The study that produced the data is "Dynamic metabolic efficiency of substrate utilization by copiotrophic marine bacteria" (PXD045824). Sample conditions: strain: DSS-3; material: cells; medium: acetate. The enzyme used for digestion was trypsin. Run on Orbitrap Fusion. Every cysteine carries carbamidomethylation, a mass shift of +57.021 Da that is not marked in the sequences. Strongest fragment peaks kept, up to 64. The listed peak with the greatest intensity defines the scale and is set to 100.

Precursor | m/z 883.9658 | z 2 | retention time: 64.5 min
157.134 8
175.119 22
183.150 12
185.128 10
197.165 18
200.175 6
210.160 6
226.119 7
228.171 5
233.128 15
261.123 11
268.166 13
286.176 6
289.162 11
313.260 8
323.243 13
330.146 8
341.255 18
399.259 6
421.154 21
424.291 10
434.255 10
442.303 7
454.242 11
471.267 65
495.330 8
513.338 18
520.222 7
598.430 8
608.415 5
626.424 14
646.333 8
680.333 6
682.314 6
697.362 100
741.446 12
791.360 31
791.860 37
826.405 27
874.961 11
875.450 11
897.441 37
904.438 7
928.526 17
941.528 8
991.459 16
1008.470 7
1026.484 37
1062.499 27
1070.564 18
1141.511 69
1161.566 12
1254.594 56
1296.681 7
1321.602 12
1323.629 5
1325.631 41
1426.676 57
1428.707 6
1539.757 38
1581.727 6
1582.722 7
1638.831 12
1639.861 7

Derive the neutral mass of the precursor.
Take the m/z, subtract 1.00728, multiply what remains by 2, and you get 1765.917 Da.

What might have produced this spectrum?
KVLTALDEAEPEPQAR
Confidence: almost certain

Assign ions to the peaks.
AL-CO internal = 157.134 | y1 = 175.119 | AL internal = 185.128 | a2 = 200.175 | b2-H2O = 210.160 | PQ internal = 226.119 | b2 = 228.171 | LTA-H2O internal = 268.166 | LTA internal = 286.176 | a3 = 313.260 | b3-H2O = 323.243 | b3 = 341.255 | LTAL internal = 399.259 | b4-H2O = 424.291 | b4 = 442.303 | y4-NH3 = 454.242 | y4 = 471.267 | b5-H2O = 495.330 | b5 = 513.338 | a6 = 598.430 | b6-H2O = 608.415 | b6 = 626.424 | y6-NH3 = 680.333 | y6 = 697.362 | b7 = 741.446 | y7 = 826.405 | p-H2O++ = 874.961 | p-NH3++ = 875.450 | y8 = 897.441 | b9 = 941.528 | y9-H2O = 1008.470 | y9 = 1026.484 | b10 = 1070.564 | y10 = 1141.511 | y11 = 1254.594 | y12 = 1325.631 | y13 = 1426.676 | y14 = 1539.757 | y15 = 1638.831

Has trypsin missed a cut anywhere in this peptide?
The missed-cleavage count is 1, with no cut after K1.

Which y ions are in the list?
y1, y4, y6, y7, y8, y9, y10, y11, y12, y13, y14 and y15.